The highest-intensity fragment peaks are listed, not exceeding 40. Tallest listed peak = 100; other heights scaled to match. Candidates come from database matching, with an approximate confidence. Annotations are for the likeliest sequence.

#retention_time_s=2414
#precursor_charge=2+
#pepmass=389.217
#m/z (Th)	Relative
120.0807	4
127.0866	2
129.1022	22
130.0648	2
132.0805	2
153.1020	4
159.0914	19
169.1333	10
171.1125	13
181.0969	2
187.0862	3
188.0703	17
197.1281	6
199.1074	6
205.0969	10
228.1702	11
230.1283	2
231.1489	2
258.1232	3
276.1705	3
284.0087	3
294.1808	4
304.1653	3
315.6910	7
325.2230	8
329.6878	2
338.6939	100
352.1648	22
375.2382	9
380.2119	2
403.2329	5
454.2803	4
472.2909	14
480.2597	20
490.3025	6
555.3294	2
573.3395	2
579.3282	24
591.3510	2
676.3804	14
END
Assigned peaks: y1 +W (205.0969), y2 +F (352.1648), y3 +K (480.2597), y4 +V (579.3282), y5 +P (676.3804), y5 2+ (338.6939), b2 +TP (199.1074), b5 +VKF (573.3395), y1-H2O (187.0862), b2-H2O (181.0969), b5-H2O (555.3294), a2 (171.1125), p-H2O 2+ (380.2119), int PV-CO (169.1333), int PV (197.1281), int VK (228.1702), int KF (276.1705), int PVK (325.2230), int VKF (375.2382), int PVKF (472.2909), imm. F (120.0807), imm. W (159.0914)
Proposed peptides:
1. TPVKFW, firm
Modified residues: none
Theoretical neutral mass: 776.4221 Da
Bond coverage: 5 of 5
Order not fixed by the main ion series: none

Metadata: Organism: Homo sapiens. Peptides were fragmented with HCD.